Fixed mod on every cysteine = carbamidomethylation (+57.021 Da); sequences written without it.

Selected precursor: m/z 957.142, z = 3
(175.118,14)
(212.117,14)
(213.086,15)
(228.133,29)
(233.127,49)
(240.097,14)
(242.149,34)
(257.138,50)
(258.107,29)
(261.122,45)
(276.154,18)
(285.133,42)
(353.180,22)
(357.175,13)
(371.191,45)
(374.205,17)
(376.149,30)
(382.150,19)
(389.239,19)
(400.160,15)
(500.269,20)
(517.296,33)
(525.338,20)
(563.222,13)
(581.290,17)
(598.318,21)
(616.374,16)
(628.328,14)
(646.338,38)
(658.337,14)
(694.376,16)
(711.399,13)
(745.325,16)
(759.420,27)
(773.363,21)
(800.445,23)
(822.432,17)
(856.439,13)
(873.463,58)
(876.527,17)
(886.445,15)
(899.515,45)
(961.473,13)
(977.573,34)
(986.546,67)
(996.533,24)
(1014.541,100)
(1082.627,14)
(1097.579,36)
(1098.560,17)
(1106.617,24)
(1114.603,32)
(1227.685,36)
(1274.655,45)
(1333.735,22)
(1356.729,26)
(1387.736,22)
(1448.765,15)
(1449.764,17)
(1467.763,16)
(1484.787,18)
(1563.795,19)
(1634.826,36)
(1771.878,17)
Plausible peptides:
1. HFDYLLTAHHADDNLETFIINLTR (confidence 0.99)
Monoisotopic mass: 2868.4195 Da
Bond coverage: 14 of 23
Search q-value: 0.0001
Protein match: tRNA(Ile)-lysidine synthase (tilS, A5FHZ6)
Location: 115-138
Taxon: Flavobacterium johnsoniae
Residues the ladder does not order: H1-F2, L5-A8, N14-L15, F18-I19, I20-T23
Annotated peaks: 175.118 = y1; 257.138 = a2; 285.133 = b2; 357.175 = NLE internal; 382.150 = b3-18; 400.160 = b3; 563.222 = b4; 616.374 = y5; 876.527 = y7; 886.445 = y15(2+); 961.473 = b8; 977.573 = y8; 1106.617 = y9; 1333.735 = y11; 1448.765 = y12; 1449.764 = y12 iso1; 1563.795 = y13; 1634.826 = y14; 1771.878 = y15
Another precursor seems to contribute: KIKDDSLVDPYIQELQLNLEQIEK/3 at m/z 957.84, with 276.154 = y2; 389.239 = y3; 517.296 = y4; 646.338 = y5; 759.420 = y6; 800.445 = b7; 873.463 = y7; 899.515 = b8; 986.546 = y8; 1014.541 = b9; 1114.603 = y9; 1227.685 = y10; 1274.655 = b11; 1356.729 = y11; 1387.736 = b12; 1484.787 = y12

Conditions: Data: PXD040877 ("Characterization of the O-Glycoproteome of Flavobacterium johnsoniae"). Derived from Flavobacterium johnsoniae UW101. Conditions of this sample: strain: UW101; material: soluble fraction; extract: SDS-PAGE gel bands, trypsin digest. Proteins were subjected to digestion with trypsin. Analysis was carried out on Orbitrap Fusion Lumos.